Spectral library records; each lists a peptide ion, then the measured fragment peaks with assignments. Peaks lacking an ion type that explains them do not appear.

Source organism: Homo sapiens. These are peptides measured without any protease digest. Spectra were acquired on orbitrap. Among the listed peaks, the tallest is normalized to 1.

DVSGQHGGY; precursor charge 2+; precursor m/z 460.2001
72.082, 0.13 imm. V; 88.040, 0.03 a1;
101.071, 0.01 imm. Q; 110.072, 0.11 imm. H;
136.076, 0.03 imm. Y; 145.061, 0.01 int SG;
182.082, 0.03 y1; 187.108, 1.00 a2;
195.088, 0.03 int HG; 215.103, 0.14 b2;
323.147, 0.01 int GQH; 410.179, 0.08 int SGQH;
415.174, 0.01 y4-H2O; 433.184, 0.17 y4;
544.216, 0.02 y5-NH3; 618.265, 0.05 y6;
687.285, 0.04 y7-H2O; 688.276, 0.02 y7-NH3;
705.296, 0.33 y7
Probability: 99%

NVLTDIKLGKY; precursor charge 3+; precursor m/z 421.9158
88.040, 0.09 imm. D; 136.076, 0.30 imm. Y;
182.082, 0.18 y1; 186.124, 1.00 a2;
214.119, 0.16 b2; 293.150, 0.11 y2-NH3;
299.209, 0.08 a3; 310.175, 0.04 y2;
312.155, 0.06 int LTD-H2O; 330.165, 0.08 int LTD;
361.234, 0.09 y6++; 367.197, 0.10 y3;
418.747, 0.03 y7++; 427.302, 0.08 int KLGK;
470.296, 0.05 int DIKL; 480.283, 0.26 y4;
525.814, 0.05 y9++; 608.374, 0.27 y5;
721.459, 0.18 y6; 836.493, 0.24 y7;
937.532, 0.29 y8; 1263.729, 0.39 prec
Probability: 99%

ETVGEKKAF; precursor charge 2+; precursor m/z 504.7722
72.082, 1.00 imm. V; 84.045, 0.14 imm. E-H2O;
84.081, 0.33 imm. K-NH3; 102.056, 0.21 a1;
120.081, 0.49 imm. F; 166.086, 0.73 y1;
173.129, 0.21 int TV-CO; 187.071, 0.14 int GE;
201.123, 0.11 int TV; 203.103, 0.34 a2;
213.087, 0.57 b2-H2O; 231.098, 0.35 b2;
237.124, 0.24 y2; 257.197, 0.17 int KK;
286.139, 0.10 int VGE; 312.155, 0.14 b3-H2O;
315.167, 0.05 int GEK; 328.234, 0.07 int KKA;
340.192, 0.05 y6++; 365.219, 0.33 y3;
369.177, 0.07 b4-H2O; 414.232, 0.05 int VGEK;
443.261, 0.19 int GEKK; 493.315, 0.22 y4;
622.363, 0.05 y5; 679.375, 0.81 y6;
754.404, 0.15 b7-H2O; 778.438, 0.27 y7;
825.437, 0.05 b8-H2O; 843.455, 0.09 b8
Probability: 99%